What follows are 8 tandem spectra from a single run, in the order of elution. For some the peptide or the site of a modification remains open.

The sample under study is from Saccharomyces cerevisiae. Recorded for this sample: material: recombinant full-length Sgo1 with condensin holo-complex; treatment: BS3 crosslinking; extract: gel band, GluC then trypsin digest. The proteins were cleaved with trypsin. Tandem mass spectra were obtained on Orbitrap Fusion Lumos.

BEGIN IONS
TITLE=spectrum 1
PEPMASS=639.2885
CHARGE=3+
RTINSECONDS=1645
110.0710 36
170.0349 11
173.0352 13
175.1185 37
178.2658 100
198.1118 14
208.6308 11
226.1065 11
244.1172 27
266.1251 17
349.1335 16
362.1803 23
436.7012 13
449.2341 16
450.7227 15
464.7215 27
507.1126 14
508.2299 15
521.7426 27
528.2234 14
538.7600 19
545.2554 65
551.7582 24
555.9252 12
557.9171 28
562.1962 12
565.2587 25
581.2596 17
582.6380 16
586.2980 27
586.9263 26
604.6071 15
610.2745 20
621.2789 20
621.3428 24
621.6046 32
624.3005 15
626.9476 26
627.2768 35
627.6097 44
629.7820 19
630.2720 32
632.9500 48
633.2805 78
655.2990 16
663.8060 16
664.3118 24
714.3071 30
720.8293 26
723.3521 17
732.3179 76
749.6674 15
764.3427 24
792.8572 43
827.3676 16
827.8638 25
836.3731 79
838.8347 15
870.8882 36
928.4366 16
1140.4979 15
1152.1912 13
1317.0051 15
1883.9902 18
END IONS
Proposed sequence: RSSGSNSHQHNHHHHR with an M+1 precursor
Reliability: low, 55%
Other possibilities: RSSGSN(+0.98)SHQHNHHHHR (very low, 35%)
Either deamidation, or the instrument picked a heavier isotope.
Fragment ions for the first candidate: 110.07 = immonium H, 175.12 = y1, 362.18 = y5++, 449.23 = y3, 551.76 = y8++, 557.92 = y14+++, 586.30 = y4, 586.93 = y15+++, 632.95 = parent-H2O+++, 633.28 = parent-NH3+++, 655.30 = y10-NH3++, 663.81 = y10++, 664.31 = y10++ isotope, 720.83 = y11++, 723.35 = y5, 764.34 = y12++, 792.86 = y13++, 827.37 = y14-H2O++, 827.86 = y14-NH3++, 836.37 = y14++, 870.89 = b15++

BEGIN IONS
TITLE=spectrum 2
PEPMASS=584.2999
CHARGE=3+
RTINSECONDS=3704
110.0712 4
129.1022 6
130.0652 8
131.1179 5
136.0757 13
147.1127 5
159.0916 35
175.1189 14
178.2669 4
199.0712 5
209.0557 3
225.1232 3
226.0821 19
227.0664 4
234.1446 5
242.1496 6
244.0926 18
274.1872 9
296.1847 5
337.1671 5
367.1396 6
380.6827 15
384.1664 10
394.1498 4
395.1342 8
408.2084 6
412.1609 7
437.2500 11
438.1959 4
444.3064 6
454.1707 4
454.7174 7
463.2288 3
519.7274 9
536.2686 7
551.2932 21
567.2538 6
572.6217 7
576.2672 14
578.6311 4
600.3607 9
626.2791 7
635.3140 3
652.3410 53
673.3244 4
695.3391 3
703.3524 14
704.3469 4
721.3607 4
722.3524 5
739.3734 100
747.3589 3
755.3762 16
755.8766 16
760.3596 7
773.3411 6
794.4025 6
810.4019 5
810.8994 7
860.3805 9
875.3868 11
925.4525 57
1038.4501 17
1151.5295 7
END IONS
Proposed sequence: VELQKIYDSHQSSSK with an M+2 precursor
Reliability: high, 99%
Fragment ions: 110.07 = immonium H, 129.10 = y1-H2O, 136.08 = immonium Y, 147.11 = y1, 234.14 = y2, 337.17 = y6++, 380.68 = y7++, 408.21 = y4, 438.20 = y8++, 519.73 = y9++, 536.27 = y5, 576.27 = y10++, 673.32 = y6, 695.34 = y12-H2O++, 704.35 = y12++, 760.36 = y7, 875.39 = y8, 1038.45 = y9, 1151.53 = y10

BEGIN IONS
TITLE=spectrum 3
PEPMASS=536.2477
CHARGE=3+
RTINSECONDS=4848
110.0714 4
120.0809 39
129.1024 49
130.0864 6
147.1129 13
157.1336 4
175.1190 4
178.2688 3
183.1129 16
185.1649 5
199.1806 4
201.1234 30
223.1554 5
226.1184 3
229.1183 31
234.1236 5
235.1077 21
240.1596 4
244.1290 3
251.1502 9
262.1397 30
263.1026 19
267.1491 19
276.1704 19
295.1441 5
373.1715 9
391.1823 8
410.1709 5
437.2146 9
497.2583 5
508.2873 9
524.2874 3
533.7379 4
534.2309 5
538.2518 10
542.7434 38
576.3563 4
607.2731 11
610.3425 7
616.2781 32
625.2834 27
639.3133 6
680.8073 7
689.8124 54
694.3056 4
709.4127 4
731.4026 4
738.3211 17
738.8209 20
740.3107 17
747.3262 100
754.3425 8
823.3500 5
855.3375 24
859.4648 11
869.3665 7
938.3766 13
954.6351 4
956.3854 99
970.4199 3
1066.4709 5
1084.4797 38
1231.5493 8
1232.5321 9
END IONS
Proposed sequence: IDFFKTDDSFEDK
Reliability: high, 99%
Fragment ions: 120.08 = immonium F, 129.10 = y1-H2O, 130.09 = y1-NH3, 147.11 = y1, 201.12 = a2, 229.12 = b2, 235.11 = int SF, 244.13 = y2-H2O, 262.14 = y2, 263.10 = int DF, 267.15 = int FF-CO, 276.17 = int FK, 295.14 = int FF, 373.17 = y3-H2O, 391.18 = y3, 410.17 = int DFF, 524.29 = int FFKT, 533.74 = y9-H2O++, 534.23 = y9-NH3++, 538.25 = y4, 542.74 = y9++, 607.27 = y5-H2O, 616.28 = y10++, 625.28 = y5, 680.81 = y11-H2O++, 689.81 = y11++, 738.32 = y12-H2O++, 738.82 = y12-H2O++ isotope, 740.31 = y6, 747.33 = y12++, 855.34 = y7, 938.38 = y8-H2O, 956.39 = y8, 1066.47 = y9-H2O, 1084.48 = y9, 1231.55 = y10

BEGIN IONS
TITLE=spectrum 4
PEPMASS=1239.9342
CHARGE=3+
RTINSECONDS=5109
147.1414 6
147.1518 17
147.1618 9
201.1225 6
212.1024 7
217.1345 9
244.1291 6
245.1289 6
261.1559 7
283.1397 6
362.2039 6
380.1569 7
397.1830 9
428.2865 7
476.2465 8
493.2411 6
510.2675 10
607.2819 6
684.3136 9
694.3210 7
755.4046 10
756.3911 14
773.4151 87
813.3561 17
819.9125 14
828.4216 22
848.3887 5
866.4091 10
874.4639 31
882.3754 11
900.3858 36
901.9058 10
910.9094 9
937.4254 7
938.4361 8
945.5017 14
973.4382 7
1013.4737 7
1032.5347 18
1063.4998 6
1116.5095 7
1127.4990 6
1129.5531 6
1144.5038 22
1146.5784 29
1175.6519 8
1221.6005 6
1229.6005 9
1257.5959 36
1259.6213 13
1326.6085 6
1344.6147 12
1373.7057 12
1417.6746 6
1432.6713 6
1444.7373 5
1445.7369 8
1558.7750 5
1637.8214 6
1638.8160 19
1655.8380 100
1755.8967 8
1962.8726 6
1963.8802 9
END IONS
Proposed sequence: MISTHNESPFLSSSSNTAAVPNANLNSATPSLNTNK with an M+1 precursor
Reliability: high, 99%
Fragment ions: 201.12 = int IS, 212.10 = int PN, 217.13 = a2, 244.13 = y2-NH3, 245.13 = b2, 261.16 = y2, 283.14 = int PNA, 362.20 = y3, 397.18 = int PNAN, 476.25 = y4, 510.27 = int PNANL, 684.31 = b6, 755.40 = y7-H2O, 756.39 = y7-NH3, 773.42 = y7, 813.36 = b7, 819.91 = y16-NH3++, 828.42 = y16++, 874.46 = y8, 882.38 = b8-H2O, 900.39 = b8, 901.91 = b17-H2O++, 910.91 = b17++, 937.43 = b18-H2O++, 945.50 = y9, 973.44 = b19-NH3++, 1032.53 = y10, 1116.51 = a10, 1129.55 = y11-NH3, 1144.50 = b10, 1146.58 = y11, 1221.60 = y25-H2O++, 1229.60 = a11, 1257.60 = b11, 1326.61 = b12-H2O, 1344.61 = b12, 1373.71 = y13, 1444.74 = y14, 1445.74 = y14 isotope, 1558.78 = y15, 1637.82 = y16-H2O, 1638.82 = y16-NH3, 1655.84 = y16, 1962.87 = b19, 1963.88 = b19 isotope

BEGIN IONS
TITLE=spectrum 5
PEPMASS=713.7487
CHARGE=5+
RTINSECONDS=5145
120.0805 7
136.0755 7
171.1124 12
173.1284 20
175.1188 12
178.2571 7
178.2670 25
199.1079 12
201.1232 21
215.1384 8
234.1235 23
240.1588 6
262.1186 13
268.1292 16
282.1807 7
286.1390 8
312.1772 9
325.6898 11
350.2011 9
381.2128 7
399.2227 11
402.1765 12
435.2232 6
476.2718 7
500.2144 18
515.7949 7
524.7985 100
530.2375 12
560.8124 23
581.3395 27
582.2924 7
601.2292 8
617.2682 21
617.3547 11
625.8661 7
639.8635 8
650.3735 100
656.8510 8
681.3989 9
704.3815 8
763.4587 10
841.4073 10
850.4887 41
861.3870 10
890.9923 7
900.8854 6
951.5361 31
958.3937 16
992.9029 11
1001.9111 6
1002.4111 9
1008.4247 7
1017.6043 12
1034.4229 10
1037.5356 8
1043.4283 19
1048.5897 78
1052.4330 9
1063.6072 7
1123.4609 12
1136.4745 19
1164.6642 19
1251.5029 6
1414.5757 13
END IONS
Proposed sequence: TYHQSPFM(+15.99)DQYKEEDSTVSILPTSLPQIHR with an M+1 precursor
Reliability: high, 99%
Fragment ions: 120.08 = immonium F, 136.08 = immonium Y, 171.11 = int PT-CO, 173.13 = int TV-CO, 175.12 = y1, 199.11 = int PT, 201.12 = int TV, 268.13 = int PTS-H2O, 286.14 = int PTS, 312.18 = y2, 325.69 = y5++, 350.20 = y9+++, 399.22 = int LPTS, 402.18 = b3, 476.27 = y8++, 515.79 = y9-H2O++, 524.80 = y9++, 530.24 = b4, 581.34 = y10++, 617.27 = b5, 650.37 = y5, 681.40 = y12++, 763.46 = y6, 850.49 = y7, 861.39 = b7, 900.89 = b14++, 951.54 = y8, 958.39 = b15++, 992.90 = b16-H2O++, 1001.91 = b16++, 1002.41 = b16++ isotope, 1008.42 = b8, 1043.43 = b17-H2O++, 1048.59 = y9, 1052.43 = b17++, 1123.46 = b9, 1136.47 = b19-H2O++, 1251.50 = b10, 1414.58 = b11

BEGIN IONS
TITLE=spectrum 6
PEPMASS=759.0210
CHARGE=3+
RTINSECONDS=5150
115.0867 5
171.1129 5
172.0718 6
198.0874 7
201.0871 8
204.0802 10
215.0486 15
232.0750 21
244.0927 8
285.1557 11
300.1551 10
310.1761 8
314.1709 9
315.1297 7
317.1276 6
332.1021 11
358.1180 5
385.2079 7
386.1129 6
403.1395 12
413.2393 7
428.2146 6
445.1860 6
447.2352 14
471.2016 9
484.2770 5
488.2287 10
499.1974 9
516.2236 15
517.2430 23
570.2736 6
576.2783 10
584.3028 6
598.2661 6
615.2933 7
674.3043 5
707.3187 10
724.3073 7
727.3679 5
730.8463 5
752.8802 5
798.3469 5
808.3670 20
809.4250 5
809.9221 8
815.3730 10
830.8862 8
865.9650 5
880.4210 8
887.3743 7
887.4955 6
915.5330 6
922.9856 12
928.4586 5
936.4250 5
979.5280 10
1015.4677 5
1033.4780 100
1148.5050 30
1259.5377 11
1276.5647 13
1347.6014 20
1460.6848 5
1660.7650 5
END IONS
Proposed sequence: AC(+57.02)GNIVAELAQDPQTMEHYK
Reliability: high, 99%
Fragment ions: 171.11 = int VA, 172.07 = int GN, 201.09 = int AE, 204.08 = a2, 232.08 = b2, 244.09 = int QD, 285.16 = int GNI, 300.16 = int VAE, 310.18 = y2, 314.17 = int AEL, 315.13 = int AQD, 332.10 = int C(+57.02)GN, 385.21 = int AELA, 386.11 = b4-NH3, 403.14 = b4, 413.24 = int IVAE, 428.21 = int LAQD, 445.19 = int C(+57.02)GNI, 447.24 = y3, 488.23 = a5, 499.20 = b5-NH3, 516.22 = b5, 517.24 = y8++, 576.28 = y4, 598.27 = b6-NH3, 615.29 = b6, 674.30 = y11++, 707.32 = y5, 724.31 = int PQTMEH, 730.85 = y12++, 798.35 = b8-NH3, 808.37 = y6, 815.37 = b8, 830.89 = y14++, 880.42 = y15++, 928.46 = b9, 936.43 = y7, 1015.47 = y8-H2O, 1033.48 = y8, 1148.51 = y9, 1259.54 = y10-NH3, 1276.56 = y10, 1347.60 = y11, 1460.68 = y12, 1660.77 = y14

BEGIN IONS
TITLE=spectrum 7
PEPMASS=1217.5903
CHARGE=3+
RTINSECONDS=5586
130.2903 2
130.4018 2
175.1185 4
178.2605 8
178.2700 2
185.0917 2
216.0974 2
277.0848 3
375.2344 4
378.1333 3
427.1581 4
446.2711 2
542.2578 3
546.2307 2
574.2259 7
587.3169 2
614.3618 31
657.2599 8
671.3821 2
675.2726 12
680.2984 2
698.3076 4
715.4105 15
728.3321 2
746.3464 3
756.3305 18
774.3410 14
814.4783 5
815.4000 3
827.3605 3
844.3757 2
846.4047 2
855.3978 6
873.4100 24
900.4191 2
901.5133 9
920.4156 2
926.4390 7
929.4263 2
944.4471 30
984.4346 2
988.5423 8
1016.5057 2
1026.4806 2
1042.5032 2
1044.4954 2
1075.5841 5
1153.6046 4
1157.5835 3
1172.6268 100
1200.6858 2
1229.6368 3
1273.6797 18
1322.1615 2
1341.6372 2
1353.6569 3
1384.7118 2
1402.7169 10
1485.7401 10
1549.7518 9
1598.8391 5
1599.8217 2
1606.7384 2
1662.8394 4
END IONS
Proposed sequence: SSHDFTVVAPSNSGVNTSSLIM(+15.99)ETPSSSVTPAASLR with an M+1 precursor
Reliability: low, 60%
Other possibilities: SSHDFTVVAPSNSGVN(+0.98)TSSLIM(+15.99)ETPSSSVTPAASLR (very low, 20%); SSHDFTVVAPSN(+0.98)SGVNTSSLIM(+15.99)ETPSSSVTPAASLR (very low, 15%)
Either deamidation, or the instrument picked a heavier isotope.
Fragment ions for the first candidate: 175.12 = y1, 185.09 = int PS, 216.10 = int NT, 277.08 = int M(+15.99)E, 375.23 = y3, 378.13 = int M(+15.99)ET, 427.16 = b4, 446.27 = y4, 542.26 = int PSNSGV, 546.23 = a5, 574.23 = b5, 614.36 = y6, 657.26 = b6-H2O, 675.27 = b6, 715.41 = y7, 746.35 = a7, 756.33 = b7-H2O, 774.34 = b7, 814.48 = y8, 855.40 = b8-H2O, 873.41 = b8, 901.51 = y9, 926.44 = b9-H2O, 944.45 = b9, 988.54 = y10, 1042.50 = b21-NH3++, 1075.58 = y11, 1172.63 = y12, 1273.68 = y13, 1353.66 = y27++, 1384.71 = y14-H2O, 1402.72 = y14, 1549.75 = y15, 1598.84 = y16-CH4SO, 1662.84 = y16

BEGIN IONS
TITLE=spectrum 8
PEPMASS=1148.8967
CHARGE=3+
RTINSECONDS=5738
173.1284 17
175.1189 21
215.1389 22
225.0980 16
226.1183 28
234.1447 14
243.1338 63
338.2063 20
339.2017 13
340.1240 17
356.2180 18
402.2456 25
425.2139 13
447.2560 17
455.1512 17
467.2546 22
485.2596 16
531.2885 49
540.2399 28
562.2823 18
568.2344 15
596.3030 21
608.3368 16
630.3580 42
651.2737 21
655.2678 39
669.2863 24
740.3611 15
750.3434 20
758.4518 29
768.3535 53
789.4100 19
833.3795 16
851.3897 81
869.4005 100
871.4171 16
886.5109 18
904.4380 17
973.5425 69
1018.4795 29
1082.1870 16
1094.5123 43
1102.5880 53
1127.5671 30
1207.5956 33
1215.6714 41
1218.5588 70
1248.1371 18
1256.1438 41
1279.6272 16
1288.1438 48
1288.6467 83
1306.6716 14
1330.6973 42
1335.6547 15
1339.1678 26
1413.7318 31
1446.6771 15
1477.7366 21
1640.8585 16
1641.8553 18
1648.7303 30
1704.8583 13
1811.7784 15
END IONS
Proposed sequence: TVSHDDLTPQIQEFQNLM(+15.99)DLESQKVENIR with an M+1 precursor
Reliability: high, 98%
Fragment ions: 173.13 = a2, 175.12 = y1, 215.14 = int LT, 225.10 = int SH, 226.12 = int PQ, 243.13 = int LE, 339.20 = int PQI, 340.12 = int SHD, 402.25 = y3, 425.21 = b4, 455.15 = int SHDD, 531.29 = y4, 540.24 = b5, 596.30 = int PQIQE, 608.34 = y10++, 630.36 = y5, 655.27 = b6, 740.36 = a7, 750.34 = b7-H2O, 758.45 = y6, 768.35 = b7, 851.39 = b8-H2O, 869.40 = b8, 886.51 = y7, 973.54 = y8, 1094.51 = b10, 1102.59 = y9, 1207.60 = b11, 1215.67 = y10, 1256.14 = y21-CH4SO++, 1279.63 = y21-NH3++, 1288.14 = y21++, 1288.65 = y21++ isotope, 1330.70 = y11, 1335.65 = b12, 1413.73 = y12-CH4SO, 1446.68 = b13-H2O, 1477.74 = y12, 1640.86 = y14-CH4SO, 1641.86 = y14-CH4SO isotope, 1704.86 = y14